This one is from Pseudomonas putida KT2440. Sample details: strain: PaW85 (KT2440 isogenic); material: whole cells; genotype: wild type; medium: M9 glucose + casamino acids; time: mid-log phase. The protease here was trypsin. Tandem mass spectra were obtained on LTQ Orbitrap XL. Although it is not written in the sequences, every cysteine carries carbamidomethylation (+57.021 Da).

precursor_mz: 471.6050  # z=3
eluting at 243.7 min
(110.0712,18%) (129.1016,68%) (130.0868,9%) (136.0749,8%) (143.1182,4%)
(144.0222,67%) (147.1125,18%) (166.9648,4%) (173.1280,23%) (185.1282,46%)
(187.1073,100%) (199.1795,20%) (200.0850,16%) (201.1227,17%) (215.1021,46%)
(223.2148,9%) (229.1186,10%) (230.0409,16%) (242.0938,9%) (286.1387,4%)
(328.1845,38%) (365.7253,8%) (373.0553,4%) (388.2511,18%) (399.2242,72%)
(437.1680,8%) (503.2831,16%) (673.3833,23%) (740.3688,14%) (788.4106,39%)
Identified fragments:
a2: 187.1073
b4: 399.2242
y1-H2O: 129.1016
internal-LA: 185.1282
b2: 215.1021
y7: 788.4106
b3: 328.1845
y6: 673.3833
y3: 388.2511
y1: 147.1125
internal-LD-CO: 201.1227
y4: 503.2831
internal-LD: 229.1186
y1-NH3: 130.0868
internal-LDG: 286.1387
Interpretation: DVLALLDGLDIQK (confidence 99%)
Mods: none
Molecular formula: C63H109N15O21
Calculated mass: 1411.7922 Da
Stretches of unproven order: D1-V2, G8-L9, I11-Q12